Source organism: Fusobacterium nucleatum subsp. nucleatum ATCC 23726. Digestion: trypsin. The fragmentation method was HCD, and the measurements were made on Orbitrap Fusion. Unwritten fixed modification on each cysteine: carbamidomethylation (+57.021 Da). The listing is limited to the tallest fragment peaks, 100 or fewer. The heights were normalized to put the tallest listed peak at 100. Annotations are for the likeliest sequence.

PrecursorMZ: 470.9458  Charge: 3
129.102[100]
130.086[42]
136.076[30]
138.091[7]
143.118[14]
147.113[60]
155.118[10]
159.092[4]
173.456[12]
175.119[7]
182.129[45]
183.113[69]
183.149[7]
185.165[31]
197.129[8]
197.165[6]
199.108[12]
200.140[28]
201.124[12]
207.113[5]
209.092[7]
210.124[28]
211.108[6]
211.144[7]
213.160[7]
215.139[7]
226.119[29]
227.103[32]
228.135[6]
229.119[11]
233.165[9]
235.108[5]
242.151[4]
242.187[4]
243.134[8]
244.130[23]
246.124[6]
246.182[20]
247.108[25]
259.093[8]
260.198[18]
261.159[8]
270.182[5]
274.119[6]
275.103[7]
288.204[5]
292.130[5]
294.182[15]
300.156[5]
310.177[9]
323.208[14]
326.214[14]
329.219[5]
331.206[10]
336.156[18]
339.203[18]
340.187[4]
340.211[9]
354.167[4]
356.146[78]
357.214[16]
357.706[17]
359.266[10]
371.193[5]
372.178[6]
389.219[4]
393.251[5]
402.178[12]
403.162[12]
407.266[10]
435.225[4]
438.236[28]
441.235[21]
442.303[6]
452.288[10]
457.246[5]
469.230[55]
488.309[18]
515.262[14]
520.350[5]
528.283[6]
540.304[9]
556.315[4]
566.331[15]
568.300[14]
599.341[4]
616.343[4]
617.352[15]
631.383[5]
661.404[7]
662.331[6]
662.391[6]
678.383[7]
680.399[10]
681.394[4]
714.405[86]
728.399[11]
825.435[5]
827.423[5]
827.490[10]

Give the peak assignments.
147.113 = y1, 246.182 = y2, 359.266 = y3, 488.309 = y4, 617.352 = y5, 714.405 = y6, 357.706 = y6++, 827.490 = y7, 228.135 = b2, 129.102 = y1-H2O, 130.086 = y1-NH3, 599.341 = y5-H2O, 210.124 = b2-H2O, 211.108 = b2-NH3, 323.208 = b3-H2O, 438.236 = b4-H2O, 566.331 = b5-H2O, 680.399 = b6-NH3, 340.211 = b6-H2O++, 200.140 = a2, 340.187 = internal LPE, 354.167 = internal EEI-H2O, 356.146 = internal PEE, 357.214 = internal LDK, 372.178 = internal EEI, 469.230 = internal LPEE, 568.300 = internal PEEIV

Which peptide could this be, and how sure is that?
{"QVLDKLPEEIVK": "secure"}

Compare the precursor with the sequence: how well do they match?
Theory gives m/z 470.9449; the error is then +1.8 ppm.

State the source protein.
Flavin reductase like domain-containing protein (HMPREF0397_0012, D5R9X7), residues 135 to 146.

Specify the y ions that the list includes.
y1, y2, y3, y4, y5, y6 and y7.